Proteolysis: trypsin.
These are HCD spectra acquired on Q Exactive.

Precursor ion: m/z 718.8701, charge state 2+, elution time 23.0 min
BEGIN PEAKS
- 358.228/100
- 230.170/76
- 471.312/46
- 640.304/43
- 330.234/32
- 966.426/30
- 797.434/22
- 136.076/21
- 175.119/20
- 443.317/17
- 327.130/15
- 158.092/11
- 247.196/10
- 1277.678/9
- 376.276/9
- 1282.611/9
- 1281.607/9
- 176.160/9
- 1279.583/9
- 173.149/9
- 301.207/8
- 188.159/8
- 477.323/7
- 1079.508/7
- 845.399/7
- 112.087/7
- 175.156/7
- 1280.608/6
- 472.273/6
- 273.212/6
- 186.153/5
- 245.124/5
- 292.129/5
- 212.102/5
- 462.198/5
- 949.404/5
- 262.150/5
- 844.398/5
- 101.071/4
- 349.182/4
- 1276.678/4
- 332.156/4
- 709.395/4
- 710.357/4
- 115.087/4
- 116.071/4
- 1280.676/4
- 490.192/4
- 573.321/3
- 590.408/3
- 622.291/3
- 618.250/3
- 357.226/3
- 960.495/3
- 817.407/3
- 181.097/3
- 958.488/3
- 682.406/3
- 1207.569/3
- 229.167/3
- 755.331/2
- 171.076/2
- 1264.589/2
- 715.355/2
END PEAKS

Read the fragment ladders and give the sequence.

With a charge of 2+, the precursor at m/z 718.8701 amounts to 1435.726 Da as a neutral molecule.

For the y series, read from the C-terminus and start from water plus a proton (19.018):
y1 175.119: +156.101 = R
y2 262.150: +87.031 = S
y3 349.182: +87.032 = S
y5 640.304: +291.122 = possibly Q + Y
y6 755.331: +115.027 = D
y8 966.426: +211.095 = possibly N + P
y9 1079.508: +113.082 = L/I
From the last y ion up to MH+: 357.22 = Q with the terminal +229.16

b series | from N-terminus | start H+ (1.007):
b1 358.228: +357.221 = Q with the terminal +229.16
b2 471.312: +113.084 = L/I
b4 682.406: +211.094 = possibly N + P
b5 797.434: +115.028 = D
b6 960.495: +163.061 = Y

From b 960.495, y 349.182 and the neutral mass: 128.06 = Q

Putting the steps together: [TMT6plex]-QL<211.094>DYQSSR. This is not a full sequence. I and L are not distinguished.

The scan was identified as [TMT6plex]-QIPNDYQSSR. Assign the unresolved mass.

211.094: PN, 211.096 by calculation
Whole peptide: calculated 1435.726 Da, measured 1435.726.

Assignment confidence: 99%
Marked peaks:
mz,ion
101.071,imm(Q)
112.087,imm(R-17)
136.076,imm(Y)
158.092,y1-17
175.119,y1
212.102,int PN
230.170,tag ion
245.124,y2-17
262.150,y2
292.129,int YQ
327.130,int PND
330.234,a1
332.156,y3-17
349.182,y3
358.228,b1
443.317,a2
471.312,b2
490.192,int PNDY
618.250,int PNDYQ
622.291,y5-18
640.304,y5
682.406,b4
710.357,p-17^2
755.331,y6
797.434,b5
949.404,y8-17
960.495,b6
966.426,y8
1079.508,y9